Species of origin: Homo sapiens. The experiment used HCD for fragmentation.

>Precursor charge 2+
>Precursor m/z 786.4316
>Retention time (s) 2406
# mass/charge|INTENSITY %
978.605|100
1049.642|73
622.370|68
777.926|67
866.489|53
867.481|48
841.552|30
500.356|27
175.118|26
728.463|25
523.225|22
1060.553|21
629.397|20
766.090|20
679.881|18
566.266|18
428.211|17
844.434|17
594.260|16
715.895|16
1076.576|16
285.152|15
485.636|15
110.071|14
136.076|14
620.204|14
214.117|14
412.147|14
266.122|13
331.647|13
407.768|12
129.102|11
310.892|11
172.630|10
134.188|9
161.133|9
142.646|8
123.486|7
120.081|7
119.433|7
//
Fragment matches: 175.118 = y1, 500.356 = y4, 629.397 = y5, 728.463 = y6, 841.552 = y7, 978.605 = y8, 1049.642 = y9, 622.370 = y11^2, 679.881 = y12^2, 214.117 = b3, 523.225 = b6, 594.260 = b7, 566.266 = a7, 777.926 = p-NH3^2, 266.122 = int(GHA), 110.071 = imm(H)
Peptide matches:
#1 AAADGHAHIVELLVR 99%
PTMs: none
Precursor error: -5.9 ppm
Intensity explained: 59%
Backbone bonds with an ion: 9 of 14
From protein: GA-binding protein subunit beta-2 (GABPB2, Q8TAK5)
Taxon: Homo sapiens
Observed mass: 1570.849 Da
Order not fixed by the main ion series: G5-H6, L12-V14